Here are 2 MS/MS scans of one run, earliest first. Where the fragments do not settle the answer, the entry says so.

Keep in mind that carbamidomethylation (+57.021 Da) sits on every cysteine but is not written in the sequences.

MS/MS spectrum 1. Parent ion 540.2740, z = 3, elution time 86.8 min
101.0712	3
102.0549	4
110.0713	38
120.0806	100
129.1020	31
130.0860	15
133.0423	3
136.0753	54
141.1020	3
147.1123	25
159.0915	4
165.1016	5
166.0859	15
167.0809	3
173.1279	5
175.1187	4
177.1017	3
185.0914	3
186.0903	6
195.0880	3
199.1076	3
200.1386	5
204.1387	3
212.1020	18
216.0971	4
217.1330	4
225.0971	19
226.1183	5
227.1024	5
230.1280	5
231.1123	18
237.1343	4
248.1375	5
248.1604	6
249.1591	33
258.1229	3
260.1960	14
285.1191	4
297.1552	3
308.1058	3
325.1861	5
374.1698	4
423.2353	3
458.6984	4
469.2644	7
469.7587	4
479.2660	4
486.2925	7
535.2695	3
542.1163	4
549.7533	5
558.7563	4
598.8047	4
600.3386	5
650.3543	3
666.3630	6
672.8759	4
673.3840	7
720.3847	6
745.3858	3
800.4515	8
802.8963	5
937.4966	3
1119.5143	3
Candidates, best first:
* QFFCVHGGLSPELK, 70%
* anything else, 30%
Peak assignments:
101.0712	3	a_1
102.0549	4	imm(E)
110.0713	38	imm(H)
120.0806	100	imm(F)
129.1020	31	y_1-H2O
130.0860	15	y_1-NH3
133.0423	3	imm(C(cam))
136.0753	54	?
141.1020	3	?
147.1123	25	y_1
159.0915	4	?
165.1016	5	?
166.0859	15	?
167.0809	3	?
173.1279	5	?
175.1187	4	?
177.1017	3	?
185.0914	3	?
186.0903	6	?
195.0880	3	?
199.1076	3	?
200.1386	5	?
204.1387	3	?
212.1020	18	?
216.0971	4	?
217.1330	4	?
225.0971	19	?
226.1183	5	?
227.1024	5	?
230.1280	5	?
231.1123	18	?
237.1343	4	?
248.1375	5	a_2
248.1604	6	?
249.1591	33	?
258.1229	3	b_2-H2O
260.1960	14	y_2
285.1191	4	?
297.1552	3	?
308.1058	3	?
325.1861	5	?
374.1698	4	?
423.2353	3	?
458.6984	4	b_8-NH3 2+
469.2644	7	y_9 2+
469.7587	4	?
479.2660	4	?
486.2925	7	y_4
535.2695	3	?
542.1163	4	?
549.7533	5	?
558.7563	4	b_10-NH3 2+
598.8047	4	y_11 2+
600.3386	5	?
650.3543	3	?
666.3630	6	?
672.8759	4	?
673.3840	7	?
720.3847	6	?
745.3858	3	?
800.4515	8	y_8
802.8963	5	?
937.4966	3	y_9
1119.5143	3	?

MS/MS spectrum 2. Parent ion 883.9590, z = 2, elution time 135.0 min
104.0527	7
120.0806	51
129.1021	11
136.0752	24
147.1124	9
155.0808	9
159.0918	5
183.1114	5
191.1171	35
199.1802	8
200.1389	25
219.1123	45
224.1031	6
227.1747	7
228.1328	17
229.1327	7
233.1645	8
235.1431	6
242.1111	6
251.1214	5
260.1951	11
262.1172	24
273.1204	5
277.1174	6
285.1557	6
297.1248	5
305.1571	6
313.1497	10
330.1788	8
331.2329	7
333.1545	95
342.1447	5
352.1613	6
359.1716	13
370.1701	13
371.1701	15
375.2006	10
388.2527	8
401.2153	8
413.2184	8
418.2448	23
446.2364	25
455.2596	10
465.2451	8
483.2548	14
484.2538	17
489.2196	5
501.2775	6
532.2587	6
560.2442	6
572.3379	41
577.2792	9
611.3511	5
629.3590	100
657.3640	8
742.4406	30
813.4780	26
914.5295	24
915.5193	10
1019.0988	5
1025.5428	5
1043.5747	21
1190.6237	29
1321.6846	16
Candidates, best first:
* AFNLMFETAIGPSGALK, 99%
Mods: none
Bond coverage: 14 of 16
Protein match: glycine--tRNA ligase (DASC09_035270, A0AAV5QNU7)
Residues: 283-299
Peak assignments:
104.0527	7	imm(M)
120.0806	51	imm(F)
129.1021	11	y_1-H2O
136.0752	24	?
147.1124	9	y_1
155.0808	9	int GP
159.0918	5	?
183.1114	5	?
191.1171	35	a_2
199.1802	8	?
200.1389	25	int NL-CO
219.1123	45	b_2
224.1031	6	int GPS-H2O
227.1747	7	?
228.1328	17	int NL
229.1327	7	?
233.1645	8	?
235.1431	6	?
242.1111	6	int GPS
251.1214	5	?
260.1951	11	y_2
262.1172	24	int FN
273.1204	5	?
277.1174	6	int FE
285.1557	6	?
297.1248	5	?
305.1571	6	a_3
313.1497	10	int PSGA
330.1788	8	?
331.2329	7	y_3
333.1545	95	b_3
342.1447	5	?
352.1613	6	?
359.1716	13	int NLM
370.1701	13	?
371.1701	15	?
375.2006	10	int FNL
388.2527	8	y_4
401.2153	8	?
413.2184	8	?
418.2448	23	a_4
446.2364	25	b_4
455.2596	10	?
465.2451	8	?
483.2548	14	?
484.2538	17	?
489.2196	5	?
501.2775	6	?
532.2587	6	?
560.2442	6	b_5-NH3
572.3379	41	y_6
577.2792	9	b_5
611.3511	5	y_7-H2O
629.3590	100	y_7
657.3640	8	?
742.4406	30	y_8
813.4780	26	y_9
914.5295	24	y_10
915.5193	10	?
1019.0988	5	?
1025.5428	5	y_11-H2O
1043.5747	21	y_11
1190.6237	29	y_12
1321.6846	16	y_13

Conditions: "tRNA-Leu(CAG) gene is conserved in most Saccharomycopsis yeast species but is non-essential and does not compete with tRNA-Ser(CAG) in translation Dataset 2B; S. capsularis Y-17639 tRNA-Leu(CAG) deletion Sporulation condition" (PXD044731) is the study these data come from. The origin of the sample is Saccharomycopsis capsularis. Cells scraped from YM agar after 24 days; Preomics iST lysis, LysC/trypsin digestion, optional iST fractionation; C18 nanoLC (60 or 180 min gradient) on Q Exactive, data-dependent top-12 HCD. Conditions of this sample: strain: NRRL Y-17639; genotype: tRNA-Leu(CAG) deletion; material: cells; treatment: sporulation condition; medium: YM agar; time: 24 days at 25 °C. Digestion of the proteins employed trypsin. Fragmentation was carried out by HCD, with Q Exactive as the instrument.